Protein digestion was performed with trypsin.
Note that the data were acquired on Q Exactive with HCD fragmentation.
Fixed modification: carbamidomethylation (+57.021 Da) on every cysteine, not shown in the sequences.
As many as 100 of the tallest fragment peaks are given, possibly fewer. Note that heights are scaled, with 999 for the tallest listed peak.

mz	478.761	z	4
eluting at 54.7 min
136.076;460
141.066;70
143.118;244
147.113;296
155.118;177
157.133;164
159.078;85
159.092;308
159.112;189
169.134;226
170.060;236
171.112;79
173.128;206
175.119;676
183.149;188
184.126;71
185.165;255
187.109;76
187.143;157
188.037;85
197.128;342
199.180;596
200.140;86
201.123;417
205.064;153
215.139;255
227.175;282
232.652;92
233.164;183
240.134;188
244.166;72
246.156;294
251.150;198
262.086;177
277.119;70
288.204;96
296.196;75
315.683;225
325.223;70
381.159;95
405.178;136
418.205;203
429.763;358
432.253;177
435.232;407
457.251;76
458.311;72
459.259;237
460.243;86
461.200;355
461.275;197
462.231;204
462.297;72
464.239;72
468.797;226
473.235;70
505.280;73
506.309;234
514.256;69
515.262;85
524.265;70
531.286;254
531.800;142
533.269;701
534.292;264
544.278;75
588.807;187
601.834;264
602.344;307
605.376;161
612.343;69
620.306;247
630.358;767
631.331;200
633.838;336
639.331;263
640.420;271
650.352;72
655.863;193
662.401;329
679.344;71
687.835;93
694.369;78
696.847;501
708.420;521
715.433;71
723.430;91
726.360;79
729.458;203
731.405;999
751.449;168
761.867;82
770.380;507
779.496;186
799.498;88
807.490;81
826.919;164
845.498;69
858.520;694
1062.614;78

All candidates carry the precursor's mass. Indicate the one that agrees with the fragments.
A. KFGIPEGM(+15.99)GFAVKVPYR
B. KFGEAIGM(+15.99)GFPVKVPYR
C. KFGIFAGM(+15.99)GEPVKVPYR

B

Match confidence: 99%
Fragment ions:
mz,ion
136.076,immonium Y
175.119,y1
262.086,int(GM(+15.99)G)
325.223,int(PVK)
405.178,int(FGEA)
418.205,y3-NH3
429.763,y7 2+
435.232,y3
460.243,b13 3+
462.231,b4
505.280,a5
515.262,b5-H2O
531.800,y9 2+
533.269,b5
601.834,y11-CH4SO 2+
633.838,y11 2+
662.401,y5
858.520,y7
1062.614,y9